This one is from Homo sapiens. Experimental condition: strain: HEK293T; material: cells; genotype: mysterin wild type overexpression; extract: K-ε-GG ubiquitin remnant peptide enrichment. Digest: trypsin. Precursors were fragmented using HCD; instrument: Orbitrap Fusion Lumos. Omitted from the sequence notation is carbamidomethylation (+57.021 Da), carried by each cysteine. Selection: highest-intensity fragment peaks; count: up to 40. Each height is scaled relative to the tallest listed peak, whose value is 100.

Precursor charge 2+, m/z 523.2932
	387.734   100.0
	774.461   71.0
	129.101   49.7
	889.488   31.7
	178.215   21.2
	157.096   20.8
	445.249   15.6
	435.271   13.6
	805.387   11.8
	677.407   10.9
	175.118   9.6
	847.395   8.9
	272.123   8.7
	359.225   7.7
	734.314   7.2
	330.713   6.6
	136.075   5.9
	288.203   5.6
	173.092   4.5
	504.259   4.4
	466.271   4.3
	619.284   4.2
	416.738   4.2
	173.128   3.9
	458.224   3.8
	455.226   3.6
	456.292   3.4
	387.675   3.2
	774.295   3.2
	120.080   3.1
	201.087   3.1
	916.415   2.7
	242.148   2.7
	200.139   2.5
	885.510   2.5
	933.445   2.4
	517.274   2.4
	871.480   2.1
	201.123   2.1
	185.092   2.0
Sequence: GVDPK[+114.0429]FLR (confidence 99%)
Molecular formula: C47H76N14O13
Matched intensity: 72%
Cleavages seen: 6 of 7
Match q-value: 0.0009
From protein: Large ribosomal subunit protein eL29 (RPL29, P47914)
Explained peaks: 120.080 imm(F), 129.101 a2+, 157.096 b2+, 175.118 y1+, 272.123 b3+, 288.203 y2+, 387.734 y5++, 435.271 y3+, 445.249 y6++, 455.226 int(DPK[+114.0429]), 677.407 y4+, 774.461 y5+, 889.488 y6+